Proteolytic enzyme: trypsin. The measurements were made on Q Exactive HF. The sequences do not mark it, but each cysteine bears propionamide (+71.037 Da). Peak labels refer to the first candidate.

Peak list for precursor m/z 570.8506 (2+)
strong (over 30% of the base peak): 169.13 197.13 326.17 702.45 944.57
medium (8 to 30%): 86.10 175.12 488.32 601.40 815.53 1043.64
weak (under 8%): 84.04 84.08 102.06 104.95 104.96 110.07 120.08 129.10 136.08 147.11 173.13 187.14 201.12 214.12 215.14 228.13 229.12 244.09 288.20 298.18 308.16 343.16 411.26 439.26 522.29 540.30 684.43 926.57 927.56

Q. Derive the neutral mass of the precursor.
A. 1139.687 Da; that is (m/z − 1.00728) times 2.

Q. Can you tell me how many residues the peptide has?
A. 10 residues.

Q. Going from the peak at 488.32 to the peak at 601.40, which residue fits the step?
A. They sit 113.08 apart, and that matches leucine or isoleucine (L/I) (residue mass 113.08).

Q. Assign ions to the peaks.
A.
- 175.12: y1 +R
- 288.20: y2 +L
- 488.32: y4 +SL
- 601.40: y5 +I
- 702.45: y6 +T
- 815.53: y7 +I
- 944.57: y8 +E
- 1043.64: y9 +V
- 197.13: b2 +PV
- 326.17: b3 +E
- 439.26: b4 +I
- 540.30: b5 +T
- 684.43: y6-H2O
- 926.57: y8-H2O
- 308.16: b3-H2O
- 522.29: b5-H2O
- 169.13: a2
- 298.18: a3
- 411.26: a4
- 173.13: int. IS-CO
- 187.14: int. IT-CO
- 201.12: int. IS
- 215.14: int. IT
- 229.12: int. VE
- 84.04: immonium E-H2O
- 86.10: immonium L/I
- 102.06: immonium E

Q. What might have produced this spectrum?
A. PVEITISLLR (secure)

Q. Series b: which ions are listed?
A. b2, b3, b4 and b5.

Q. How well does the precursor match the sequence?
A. m/z calculated: 570.8530. Resulting error: -4.2 ppm.

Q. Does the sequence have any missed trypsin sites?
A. Missed cleavages: none.

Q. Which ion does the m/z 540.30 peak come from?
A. You are looking at b5 at m/z 540.30, which corresponds to the first 5 residues (PVEIT), charge 1+.